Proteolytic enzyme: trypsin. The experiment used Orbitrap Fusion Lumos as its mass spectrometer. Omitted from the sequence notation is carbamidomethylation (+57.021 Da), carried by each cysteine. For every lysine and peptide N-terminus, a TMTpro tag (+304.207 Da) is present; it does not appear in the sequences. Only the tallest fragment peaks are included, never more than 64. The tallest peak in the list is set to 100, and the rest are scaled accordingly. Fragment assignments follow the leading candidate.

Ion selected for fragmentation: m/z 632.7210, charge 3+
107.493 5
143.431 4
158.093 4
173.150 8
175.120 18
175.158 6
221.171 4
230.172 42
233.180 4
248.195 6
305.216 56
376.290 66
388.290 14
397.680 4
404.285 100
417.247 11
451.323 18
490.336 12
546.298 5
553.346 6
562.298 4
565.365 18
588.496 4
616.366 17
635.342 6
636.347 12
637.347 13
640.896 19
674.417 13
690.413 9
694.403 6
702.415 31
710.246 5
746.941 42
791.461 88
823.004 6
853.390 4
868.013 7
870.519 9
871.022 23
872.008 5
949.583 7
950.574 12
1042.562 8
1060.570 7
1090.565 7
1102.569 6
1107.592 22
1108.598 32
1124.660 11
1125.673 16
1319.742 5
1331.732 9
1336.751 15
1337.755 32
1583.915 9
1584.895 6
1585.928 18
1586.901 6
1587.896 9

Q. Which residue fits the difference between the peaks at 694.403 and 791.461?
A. That is a gap of 97.058, so it matches proline (P) (residue mass 97.053).

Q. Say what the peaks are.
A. 305.216 is cleaved tag; 376.290 is a1; 404.285 is b1; 451.323 is y1; 553.346 is b5²⁺; 565.365 is y2; 616.366 is b3; 640.896 is y6²⁺; 694.403 is y3; 702.415 is int PDGK; 746.941 is y8²⁺; 791.461 is y4

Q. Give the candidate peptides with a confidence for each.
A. VPDGKPENK (high)